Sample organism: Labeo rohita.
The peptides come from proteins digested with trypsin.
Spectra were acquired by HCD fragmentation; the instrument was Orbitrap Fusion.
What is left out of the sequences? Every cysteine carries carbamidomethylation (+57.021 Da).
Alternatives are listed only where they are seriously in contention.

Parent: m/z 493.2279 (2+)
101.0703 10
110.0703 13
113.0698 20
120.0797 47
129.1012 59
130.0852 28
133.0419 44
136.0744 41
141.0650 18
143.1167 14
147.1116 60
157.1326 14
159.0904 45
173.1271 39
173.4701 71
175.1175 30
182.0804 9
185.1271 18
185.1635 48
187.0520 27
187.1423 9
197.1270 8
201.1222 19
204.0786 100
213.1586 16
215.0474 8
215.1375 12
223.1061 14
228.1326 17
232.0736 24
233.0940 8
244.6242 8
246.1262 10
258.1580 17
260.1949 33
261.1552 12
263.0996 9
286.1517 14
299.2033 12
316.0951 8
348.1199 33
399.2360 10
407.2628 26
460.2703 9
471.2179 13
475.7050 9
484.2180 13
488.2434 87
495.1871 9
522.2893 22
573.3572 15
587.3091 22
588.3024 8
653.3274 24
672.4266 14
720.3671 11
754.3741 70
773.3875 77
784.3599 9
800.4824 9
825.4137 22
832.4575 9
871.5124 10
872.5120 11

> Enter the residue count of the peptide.
8 residues in total.

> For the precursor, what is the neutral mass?
Neutral mass = 2 × (m/z − 1.00728) = 984.441 Da.

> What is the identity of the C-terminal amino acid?
Lysine, symbol K.

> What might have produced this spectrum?
CATMDFLK
Conf.: 99%

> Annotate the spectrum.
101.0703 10 unassigned
110.0703 13 unassigned
113.0698 20 unassigned
120.0797 47 immonium F
129.1012 59 y1-H2O
130.0852 28 y1-NH3
133.0419 44 a1
136.0744 41 unassigned
141.0650 18 unassigned
143.1167 14 unassigned
147.1116 60 y1
157.1326 14 unassigned
159.0904 45 unassigned
173.1271 39 unassigned
173.4701 71 unassigned
175.1175 30 unassigned
182.0804 9 unassigned
185.1271 18 unassigned
185.1635 48 unassigned
187.0520 27 unassigned
187.1423 9 unassigned
197.1270 8 unassigned
201.1222 19 unassigned
204.0786 100 a2
213.1586 16 unassigned
215.0474 8 unassigned
215.1375 12 unassigned
223.1061 14 unassigned
228.1326 17 unassigned
232.0736 24 b2
233.0940 8 unassigned
244.6242 8 unassigned
246.1262 10 unassigned
258.1580 17 unassigned
260.1949 33 y2
261.1552 12 unassigned
263.0996 9 unassigned
286.1517 14 unassigned
299.2033 12 unassigned
316.0951 8 unassigned
348.1199 33 TMD internal
399.2360 10 unassigned
407.2628 26 y3
460.2703 9 unassigned
471.2179 13 unassigned
475.7050 9 unassigned
484.2180 13 precursor-H2O++
488.2434 87 unassigned
495.1871 9 TMDF internal
522.2893 22 y4
573.3572 15 unassigned
587.3091 22 unassigned
588.3024 8 unassigned
653.3274 24 y5
672.4266 14 unassigned
720.3671 11 unassigned
754.3741 70 y6
773.3875 77 unassigned
784.3599 9 unassigned
800.4824 9 unassigned
825.4137 22 y7
832.4575 9 unassigned
871.5124 10 unassigned
872.5120 11 unassigned